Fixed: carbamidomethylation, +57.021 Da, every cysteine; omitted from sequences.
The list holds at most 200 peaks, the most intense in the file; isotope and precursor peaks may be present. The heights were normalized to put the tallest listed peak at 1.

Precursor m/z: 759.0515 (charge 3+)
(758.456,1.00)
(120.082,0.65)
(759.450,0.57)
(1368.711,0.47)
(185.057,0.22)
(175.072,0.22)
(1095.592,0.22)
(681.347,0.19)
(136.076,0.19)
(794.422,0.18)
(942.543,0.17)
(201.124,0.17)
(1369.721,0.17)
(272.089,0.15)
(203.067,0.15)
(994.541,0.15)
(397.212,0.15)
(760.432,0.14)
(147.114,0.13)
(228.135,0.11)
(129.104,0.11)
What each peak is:
* 120.082 = F immonium
* 129.104 = y1-H2O
* 136.076 = Y immonium
* 147.114 = y1
* 175.072 = a2
* 185.057 = b2-H2O
* 201.124 = internal VT
* 203.067 = b2
* 228.135 = internal NL
* 272.089 = b3-H2O
* 397.212 = y3
* 681.347 = y5
* 794.422 = y6
* 994.541 = y8
* 1095.592 = y9
* 1368.711 = y12
* 1369.721 = y12 M+1
Plausible peptides:
1. DSSNLQYVTTATTVLFHYSK 90%
Modified residues: none
Elemental formula: C102H155N25O34
Calculated mass: 2274.1168 Da
Mass error: +7.0 ppm
Backbone bonds with an ion: 8 of 19
Observed mass: 2274.133 Da
Residues the ladder does not order: D1-S2, S3-V8, T9-A11, T13-V14, F16-H17, Y18-S19

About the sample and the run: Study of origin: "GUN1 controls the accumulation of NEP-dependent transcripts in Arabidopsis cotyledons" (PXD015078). Sample species: Arabidopsis thaliana. Conditions of this sample: strain: Col-0; genotype: wild type; material: seedlings (cotyledons); treatment: lincomycin; time: 6 days after sowing; extract: soluble protein fraction. Proteolysis: trypsin. Instrument | Q Exactive.